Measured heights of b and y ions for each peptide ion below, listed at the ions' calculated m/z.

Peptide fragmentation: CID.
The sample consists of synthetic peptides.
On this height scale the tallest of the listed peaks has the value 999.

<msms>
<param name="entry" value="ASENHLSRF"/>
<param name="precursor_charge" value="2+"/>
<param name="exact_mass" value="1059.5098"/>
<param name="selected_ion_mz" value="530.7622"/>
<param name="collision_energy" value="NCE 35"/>
<mass_to_charge>159.076 166.086 261.655 270.114 288.119 322.187 326.656 330.185 370.172 387.206 402.162 409.219 448.223 451.728 495.244 522.303 539.221 652.305 659.362 739.337 773.405 895.438 902.448 989.480</mass_to_charge>
<ab>4 3 1 17 4 35 1 36 14 87 8 185 181 58 99 999 35 94 111 27 64 3 23 2</ab>
<assignment>"b2" "y1" "y4²⁺" "b5²⁺" "b3" "y2" "b6²⁺" "y5²⁺" "b7²⁺" "y6²⁺" "b4" "y3" "b8²⁺" "y7²⁺" "y8²⁺" "y4" "b5" "b6" "y5" "b7" "y6" "b8" "y7" "y8"</assignment>
</msms>

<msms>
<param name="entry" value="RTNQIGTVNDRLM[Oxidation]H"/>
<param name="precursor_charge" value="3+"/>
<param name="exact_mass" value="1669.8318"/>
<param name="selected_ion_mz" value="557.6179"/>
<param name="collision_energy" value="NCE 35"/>
<mass_to_charge>156.077 250.632 258.156 286.652 303.112 307.174 335.685 344.166 372.199 386.209 401.187 416.196 435.743 450.721 500.258 501.245 529.756 550.278 572.297 586.298 613.342 628.329 650.327 670.363 684.871 687.324 707.349 758.388 771.411 801.367 870.479 900.436 984.522 1001.483 1058.505 1099.549</mass_to_charge>
<ab>2 12 5 54 14 10 12 4 21 23 30 10 5 53 148 68 147 1 17 21 58 40 2 70 80 50 8 999 80 168 29 28 5 13 29 42</ab>
<assignment>"y1" "b4²⁺" "b2" "y4²⁺" "y2" "b5²⁺" "b6²⁺" "y5²⁺" "b3" "b7²⁺" "y6²⁺" "y3" "b8²⁺" "y7²⁺" "b4" "y8²⁺" "y9²⁺" "b10²⁺" "y4" "y10²⁺" "b5" "b11²⁺" "y11²⁺" "b6" "b12²⁺" "y5" "y12²⁺" "b13²⁺" "b7" "y6" "b8" "y7" "b9" "y8" "y9" "b10"</assignment>
</msms>

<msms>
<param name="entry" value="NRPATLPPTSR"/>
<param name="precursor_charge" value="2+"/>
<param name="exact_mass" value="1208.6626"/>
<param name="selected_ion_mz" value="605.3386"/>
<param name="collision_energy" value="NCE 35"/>
<mass_to_charge>175.119 262.151 271.151 279.156 327.190 335.698 363.199 368.204 375.716 386.222 424.243 439.241 460.251 470.267 474.767 518.283 540.289 548.317 557.304 653.373 670.388 750.426 771.436 842.473 847.478 939.526 948.526 1035.558</mass_to_charge>
<ab>17 7 211 7 2 1 2 3 11 1 5 11 13 28 3 2 139 40 301 273 52 20 68 25 3 999 32 69</ab>
<assignment>"y1" "y2" "b2" "y5²⁺" "b6²⁺" "y6²⁺" "y3" "b3" "b7²⁺" "y7²⁺" "b8²⁺" "b4" "y4" "y9²⁺" "b9²⁺" "b10²⁺" "b5" "y10²⁺" "y5" "b6" "y6" "b7" "y7" "y8" "b8" "y9" "b9" "b10"</assignment>
</msms>

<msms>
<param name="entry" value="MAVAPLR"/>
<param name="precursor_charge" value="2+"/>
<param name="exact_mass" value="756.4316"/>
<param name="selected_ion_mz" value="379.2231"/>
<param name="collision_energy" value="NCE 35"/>
<mass_to_charge>175.119 203.085 278.184 288.203 302.153 313.703 373.190 385.256 456.293 470.243 555.361 583.327 626.398</mass_to_charge>
<ab>267 460 86 11 307 15 35 214 512 3 999 9 222</ab>
<assignment>"y1" "b2" "y5²⁺" "y2" "b3" "y6²⁺" "b4" "y3" "y4" "b5" "y5" "b6" "y6"</assignment>
</msms>

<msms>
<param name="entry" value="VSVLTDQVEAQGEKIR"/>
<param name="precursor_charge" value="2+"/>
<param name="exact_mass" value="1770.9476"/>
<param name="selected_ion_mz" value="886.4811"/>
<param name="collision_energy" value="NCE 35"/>
<mass_to_charge>286.176 288.203 399.260 416.298 500.308 515.288 545.341 579.317 602.362 615.335 636.831 687.355 730.421 743.897 793.431 799.425 801.458 836.947 842.462 930.500 971.504 1029.569 1042.542 1157.627 1170.600 1227.622 1272.654 1356.664 1373.702 1484.759 1486.786 1585.854 1597.843 1672.886</mass_to_charge>
<ab>25 33 47 204 18 11 55 89 424 88 90 312 296 663 383 11 725 244 125 999 59 515 56 656 61 24 491 116 491 22 101 10 133 1</ab>
<assignment>"b3" "y2" "b4" "y3" "b5" "y9²⁺" "y4" "y10²⁺" "y5" "b6" "y11²⁺" "y12²⁺" "y6" "y13²⁺" "y14²⁺" "b15²⁺" "y7" "y15²⁺" "b8" "y8" "b9" "y9" "b10" "y10" "b11" "b12" "y11" "b13" "y12" "b14" "y13" "y14" "b15" "y15"</assignment>
</msms>